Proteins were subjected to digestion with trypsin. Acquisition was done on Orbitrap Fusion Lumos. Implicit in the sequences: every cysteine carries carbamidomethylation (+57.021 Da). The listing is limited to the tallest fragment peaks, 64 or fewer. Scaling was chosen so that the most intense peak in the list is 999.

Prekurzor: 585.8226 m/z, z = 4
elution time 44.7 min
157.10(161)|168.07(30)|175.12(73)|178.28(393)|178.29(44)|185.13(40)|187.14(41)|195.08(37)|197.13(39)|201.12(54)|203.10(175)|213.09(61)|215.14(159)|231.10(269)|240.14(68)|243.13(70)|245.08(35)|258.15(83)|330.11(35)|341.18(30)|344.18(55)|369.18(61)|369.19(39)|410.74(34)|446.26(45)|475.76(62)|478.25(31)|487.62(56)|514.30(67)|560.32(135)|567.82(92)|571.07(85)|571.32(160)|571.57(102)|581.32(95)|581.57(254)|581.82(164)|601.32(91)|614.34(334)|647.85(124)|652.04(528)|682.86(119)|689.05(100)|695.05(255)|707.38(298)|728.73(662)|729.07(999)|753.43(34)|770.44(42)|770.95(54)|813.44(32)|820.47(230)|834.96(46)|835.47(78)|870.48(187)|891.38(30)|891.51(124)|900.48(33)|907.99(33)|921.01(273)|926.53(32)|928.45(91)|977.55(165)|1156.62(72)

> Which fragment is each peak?
y1+ +R 175.12 | y5+ 560.32 | y6+ +F 707.38 | y7+ +I 820.47 | y7++ 410.74 | y8+ +A 891.51 | y8++ 446.26 | y13++ 770.44 | y14++ +E 834.96 | y15++ +A 870.48 | y16++ +T 921.01 | y16+++ 614.34 | y17++ +L 977.55 | y17+++ 652.04 | y18+++ +E 695.05 | y19+++ +T 728.73 | y20++++ +V 571.57 | b2+ +GV 157.10 | b3+ +T 258.15 | b6+ +ELT 601.32 | b3-H2O+ 240.14 | b4-H2O+ 369.18 | p-H2O++++ 581.32 | p-NH3++++ 581.57 | internal AI 185.13 | internal LT-CO 187.14 | internal LT-H2O 197.13 | internal VT 201.12 | internal TE-CO 203.10 | internal TE-H2O 213.09 | internal LT 215.14 | internal TE 231.10 | internal EL 243.13 | internal TEL 344.18 | p-NH3++++ isotope 581.82 | y19+++ isotope 729.07 | y13++ isotope 770.95 | y14++ isotope 835.47

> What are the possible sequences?
#1 GVTELTAEERLLHAIFGEKAR [near certain, 99%]